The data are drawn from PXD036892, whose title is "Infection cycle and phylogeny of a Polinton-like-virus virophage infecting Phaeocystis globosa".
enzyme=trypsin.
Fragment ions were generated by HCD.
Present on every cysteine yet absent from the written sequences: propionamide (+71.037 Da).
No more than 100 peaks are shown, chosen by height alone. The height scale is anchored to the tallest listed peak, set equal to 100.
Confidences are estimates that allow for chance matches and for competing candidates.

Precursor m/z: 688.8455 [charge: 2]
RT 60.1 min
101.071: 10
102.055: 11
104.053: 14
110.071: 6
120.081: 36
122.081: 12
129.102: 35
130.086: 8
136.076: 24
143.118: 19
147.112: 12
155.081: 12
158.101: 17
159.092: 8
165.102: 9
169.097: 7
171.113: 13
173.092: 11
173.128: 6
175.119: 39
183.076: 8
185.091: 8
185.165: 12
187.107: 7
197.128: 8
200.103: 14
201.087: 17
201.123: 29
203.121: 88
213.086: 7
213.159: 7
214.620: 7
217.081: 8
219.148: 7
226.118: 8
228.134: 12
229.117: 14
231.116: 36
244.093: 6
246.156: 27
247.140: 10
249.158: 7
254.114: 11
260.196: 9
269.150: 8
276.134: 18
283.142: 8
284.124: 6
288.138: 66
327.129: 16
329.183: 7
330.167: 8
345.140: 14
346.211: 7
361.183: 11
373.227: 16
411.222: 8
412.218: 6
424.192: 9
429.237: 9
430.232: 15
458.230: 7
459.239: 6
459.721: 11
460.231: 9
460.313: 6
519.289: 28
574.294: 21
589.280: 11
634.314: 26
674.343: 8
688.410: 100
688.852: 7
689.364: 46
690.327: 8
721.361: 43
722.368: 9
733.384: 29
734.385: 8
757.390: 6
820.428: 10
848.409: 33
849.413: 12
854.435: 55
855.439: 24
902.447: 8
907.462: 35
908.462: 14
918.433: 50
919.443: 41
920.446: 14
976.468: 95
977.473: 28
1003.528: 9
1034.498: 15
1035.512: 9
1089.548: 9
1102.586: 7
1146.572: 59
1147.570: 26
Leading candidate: MVGLGADVDTAATR - firm, 99%
Precursor error: -0.1 ppm | Share of listed intensity explained: 34% | Measured neutral mass: 1375.676 Da | Stretches of unproven order: M1-V2, T10-T13
Fragment assignments:
104.053 → immonium M
175.119 → y1
203.121 → a2
228.134 → int(GLG)
231.116 → b2
244.093 → int(GAD)
288.138 → b3
460.231 → y9²⁺
519.289 → y5
634.314 → y6
733.384 → y7
734.385 → y7 iso1
848.409 → y8
849.413 → y8 iso1
976.468 → y10
977.473 → y10 iso1
1089.548 → y11
1146.572 → y12
1147.570 → y12 iso1